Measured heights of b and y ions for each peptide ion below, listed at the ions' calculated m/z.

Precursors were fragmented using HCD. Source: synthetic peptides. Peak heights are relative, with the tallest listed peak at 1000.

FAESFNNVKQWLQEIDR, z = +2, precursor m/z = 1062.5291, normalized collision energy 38
175.119,1000 y1
219.113,516 b2
290.146,64 y2
348.155,178 b3
403.230,214 y3
435.187,70 b4
532.273,98 y4
582.256,73 b5
660.331,300 y5
773.415,351 y6
959.495,589 y7
1087.553,549 y8
1215.648,573 y9
1428.759,73 y11

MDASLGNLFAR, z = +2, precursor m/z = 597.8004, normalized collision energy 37
175.119,231 y1
246.156,102 y2
247.075,796 b2
318.112,237 b3
393.224,149 y3
405.144,47 b4
439.248,5 y8^2
506.309,106 y4
620.352,124 y5
677.373,1000 y6
790.457,405 y7
802.376,4 b8
877.489,427 y8
948.526,344 y9
1063.553,249 y10

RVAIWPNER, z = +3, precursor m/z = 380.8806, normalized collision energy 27
175.119,77 y1
256.177,10 b2
258.132,233 y4^2
304.162,36 y2
313.692,35 b5^2
327.214,184 b3
351.172,9 y5^2
418.204,155 y3
440.298,801 b4
515.257,1000 y4
626.377,121 b5
701.337,35 y5

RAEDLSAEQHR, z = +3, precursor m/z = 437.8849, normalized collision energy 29
156.593,11 y2^2
175.119,289 y1
285.143,66 y4^2
312.178,147 y2
320.662,172 y5^2
336.669,22 b6^2
357.188,75 b3
364.178,126 y6^2
420.720,24 y7^2
440.236,279 y3
472.215,1000 b4
569.268,432 b10^2
569.279,432 y4
578.273,24 y10^2
585.299,406 b5
640.316,404 y5
672.331,232 b6
727.348,231 y6
743.368,150 b7
872.411,55 b8
1000.469,22 b9

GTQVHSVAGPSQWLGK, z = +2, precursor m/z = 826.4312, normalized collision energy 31
147.113,185 y1
204.134,704 y2
287.135,595 b3
317.218,420 y3
386.203,176 b4
503.298,333 y4
523.262,500 b5
610.294,361 b6
631.356,44 y5
633.833,568 y12^2
668.326,246 b13^2
683.367,118 y13^2
709.363,402 b7
753.378,47 b15^2
780.400,584 b8
815.441,227 y7
837.421,216 b9
872.462,717 y8
943.500,1000 y9
1021.506,59 b11
1042.568,373 y10
1129.600,927 y11
1149.565,364 b12
1266.659,715 y12
1335.644,160 b13
1365.727,58 y13
1448.728,159 b14